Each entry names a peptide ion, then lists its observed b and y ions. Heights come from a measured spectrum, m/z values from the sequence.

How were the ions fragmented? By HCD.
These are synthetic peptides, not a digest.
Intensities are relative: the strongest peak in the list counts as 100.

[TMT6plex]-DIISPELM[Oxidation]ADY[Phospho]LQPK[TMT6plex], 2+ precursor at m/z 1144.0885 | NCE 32
(345.197 24) b1
(376.276 7) y1
(458.281 33) b2
(473.328 100) y2
(571.365 45) b3
(601.387 11) y3
(658.397 45) b4
(714.471 5) y4
(815.393 2) y11(2+)
(884.493 11) b6
(957.501 10) y5
(997.577 9) b7
(1215.649 1) b9
(1290.600 2) y8
(1330.676 4) b10
(1403.684 2) y9
(1629.780 5) y11
(1686.790 1) b12
(1716.812 4) y12
(1814.849 4) b13

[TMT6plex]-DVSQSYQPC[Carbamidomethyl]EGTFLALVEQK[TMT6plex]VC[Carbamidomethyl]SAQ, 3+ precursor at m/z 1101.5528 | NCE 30
(147.076 15) y1
(218.114 8) y2
(305.146 5) y3
(345.197 3) b1
(444.266 3) b2
(465.176 13) y4
(564.245 7) y5
(639.340 4) y9(2+)
(659.356 8) b4
(695.882 2) y10(2+)
(746.388 7) b5
(909.452 15) b6
(1037.510 100) b7
(1049.561 13) y7
(1133.574 3) y18(2+)
(1134.563 3) b8
(1178.604 21) y8
(1277.672 16) y9
(1294.594 4) b9
(1370.207 20) b20(2+)
(1390.756 9) y10
(1419.741 19) b21(2+)
(1423.636 4) b10
(1461.793 7) y11
(1499.756 4) b22(2+)
(1574.877 4) y12
(1578.791 2) b24(2+)
(1581.705 2) b12

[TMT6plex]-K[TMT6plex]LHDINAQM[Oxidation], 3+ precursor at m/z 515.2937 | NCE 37
(166.053 25) y1
(294.112 1) y2
(294.218 3) b1(2+)
(350.760 3) b2(2+)
(419.289 11) b3(2+)
(476.803 100) b4(2+)
(533.345 21) b5(2+)
(587.428 4) b1
(590.366 78) b6(2+)
(625.885 26) b7(2+)
(689.914 6) b8(2+)
(700.512 2) b2
(952.598 3) b4

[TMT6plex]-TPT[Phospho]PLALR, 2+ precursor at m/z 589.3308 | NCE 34
(175.119 32) y1
(288.203 7) y2
(331.218 44) b1
(359.240 6) y3
(569.377 100) y5
(609.285 5) b3
(819.422 2) b5
(847.444 4) y7
(890.459 3) b6

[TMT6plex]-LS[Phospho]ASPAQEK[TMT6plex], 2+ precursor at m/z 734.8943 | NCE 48
(343.254 100) b1
(376.276 88) y1
(505.318 44) y2
(510.253 7) b2
(633.377 23) y3
(704.414 12) y4
(801.467 31) y5
(888.499 9) y6

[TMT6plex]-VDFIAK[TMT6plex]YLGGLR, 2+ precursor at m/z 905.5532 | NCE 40
(175.119 35) y1
(288.203 3) y2
(329.239 28) b1
(345.224 5) y3
(402.246 14) y4
(444.266 100) b2
(515.330 10) y5
(518.329 3) y7(2+)
(553.848 4) y8(2+)
(566.860 13) b6(2+)
(591.334 41) b3
(610.390 3) y9(2+)
(648.392 14) b7(2+)
(678.393 13) y6
(683.924 26) y10(2+)
(704.418 26) b4
(704.934 7) b8(2+)
(733.445 7) b9(2+)
(741.438 4) y11(2+)
(761.955 12) b10(2+)
(775.455 18) b5
(818.497 7) b11(2+)
(1035.651 11) y7
(1106.688 25) y8
(1132.713 9) b6
(1219.772 13) y9
(1295.776 4) b7
(1366.841 52) y10
(1408.860 2) b8
(1481.868 29) y11
(1522.903 2) b10
(1635.987 16) b11

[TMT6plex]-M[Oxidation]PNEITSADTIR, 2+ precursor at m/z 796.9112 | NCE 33
(175.119 45) y1
(288.203 7) y2
(377.206 81) b1
(389.251 100) y3
(504.278 9) y4
(608.812 6) y11(2+)
(662.347 9) y6
(717.344 8) b4
(763.394 18) y7
(830.428 9) b5
(876.479 20) y8
(931.476 5) b6
(1005.521 7) y9
(1018.508 2) b7
(1089.545 2) b8
(1119.564 3) y10
(1204.572 8) b9
(1216.617 79) y11
(1305.619 4) b10

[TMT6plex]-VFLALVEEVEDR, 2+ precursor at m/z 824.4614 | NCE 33
(175.119 100) y1
(290.146 37) y2
(329.239 94) b1
(476.307 63) b2
(518.257 23) y4
(589.391 50) b3
(647.299 28) y5
(660.428 55) b4
(773.512 74) b5
(872.581 27) b6
(875.411 27) y7
(988.495 25) y8
(1001.623 27) b7
(1059.532 40) y9
(1130.666 22) b8
(1172.616 26) y10
(1319.684 72) y11
(1473.804 11) b11